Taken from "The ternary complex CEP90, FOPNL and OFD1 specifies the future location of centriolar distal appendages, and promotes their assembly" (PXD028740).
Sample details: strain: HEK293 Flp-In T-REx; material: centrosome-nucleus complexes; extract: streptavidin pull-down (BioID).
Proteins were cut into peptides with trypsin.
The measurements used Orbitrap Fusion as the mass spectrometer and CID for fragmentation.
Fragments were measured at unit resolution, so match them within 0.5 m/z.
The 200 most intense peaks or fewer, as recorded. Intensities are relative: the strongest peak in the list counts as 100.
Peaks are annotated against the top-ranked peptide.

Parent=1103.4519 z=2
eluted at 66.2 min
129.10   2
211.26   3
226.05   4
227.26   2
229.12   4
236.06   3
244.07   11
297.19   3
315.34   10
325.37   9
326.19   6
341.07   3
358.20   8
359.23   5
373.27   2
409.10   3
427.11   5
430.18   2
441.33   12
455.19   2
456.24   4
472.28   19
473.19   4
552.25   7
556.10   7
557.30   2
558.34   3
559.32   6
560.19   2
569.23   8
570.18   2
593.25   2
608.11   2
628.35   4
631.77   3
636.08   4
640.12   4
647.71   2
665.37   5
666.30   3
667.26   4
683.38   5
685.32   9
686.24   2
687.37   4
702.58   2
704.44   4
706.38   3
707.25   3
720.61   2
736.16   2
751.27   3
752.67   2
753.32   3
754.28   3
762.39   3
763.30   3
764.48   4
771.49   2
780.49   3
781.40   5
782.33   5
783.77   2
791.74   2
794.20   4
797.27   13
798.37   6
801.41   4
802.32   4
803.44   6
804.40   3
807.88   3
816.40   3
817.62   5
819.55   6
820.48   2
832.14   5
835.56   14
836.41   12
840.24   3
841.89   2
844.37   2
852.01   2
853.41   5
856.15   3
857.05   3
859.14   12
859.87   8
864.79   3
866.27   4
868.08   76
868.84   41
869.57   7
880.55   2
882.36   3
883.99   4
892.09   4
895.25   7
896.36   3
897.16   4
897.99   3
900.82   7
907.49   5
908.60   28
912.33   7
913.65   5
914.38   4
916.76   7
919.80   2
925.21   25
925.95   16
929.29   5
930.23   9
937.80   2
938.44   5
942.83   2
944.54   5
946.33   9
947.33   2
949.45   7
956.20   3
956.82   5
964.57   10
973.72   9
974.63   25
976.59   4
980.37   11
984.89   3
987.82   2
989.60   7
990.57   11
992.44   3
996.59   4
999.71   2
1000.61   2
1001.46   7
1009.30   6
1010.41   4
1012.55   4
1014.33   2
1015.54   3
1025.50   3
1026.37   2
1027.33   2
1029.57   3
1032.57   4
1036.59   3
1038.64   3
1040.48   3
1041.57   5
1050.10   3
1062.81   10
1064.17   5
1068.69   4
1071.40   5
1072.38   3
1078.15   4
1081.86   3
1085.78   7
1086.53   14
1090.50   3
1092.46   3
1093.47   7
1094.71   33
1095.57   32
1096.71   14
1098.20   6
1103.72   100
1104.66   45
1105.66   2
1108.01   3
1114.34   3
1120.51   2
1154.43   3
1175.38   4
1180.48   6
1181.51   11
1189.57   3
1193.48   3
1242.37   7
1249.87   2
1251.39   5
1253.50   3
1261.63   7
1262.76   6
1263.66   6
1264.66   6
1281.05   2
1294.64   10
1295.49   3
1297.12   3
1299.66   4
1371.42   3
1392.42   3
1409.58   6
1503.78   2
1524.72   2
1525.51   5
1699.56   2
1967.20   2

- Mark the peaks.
  244.07 = y2 +PK, 315.34 = y3 +A, 430.18 = y4 +D, 559.32 = y5 +E, 706.38 = y6 +M(+15.99), 835.56 = y7 +E, 964.57 = y8 +E, 1093.47 = y9 +E, 1180.48 = y10 +S, 1294.64 = y11 +N, 1409.58 = y12 +D, 1524.72 = y13 +D, 819.55 = y14^2+ +L, 868.08 = y15^2+ +P, 925.21 = y16^2+ +N, 989.60 = y17^2+ +E, 229.12 = b2 +ID, 358.20 = b3 +E, 472.28 = b4 +N, 569.23 = b5 +P, 797.27 = b7 +LD, 912.33 = b8 +D, 1242.37 = b11 +NSE, 946.33 = y8-18, 859.14 = y15-18^2+, 211.26 = b2-18, 455.19 = b4-17, 552.25 = b5-17, 665.37 = b6-17, 780.49 = b7-17, 1094.71 = prec-18^2+, 473.19 = b4 13C, 560.19 = y5 13C, 570.18 = b5 13C, 798.37 = b7 13C, 947.33 = y8-18 13C, 1295.49 = y11 13C

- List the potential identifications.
  1) IDENPLDDNSEEEM(+15.99)EDAPK (prob. 99%)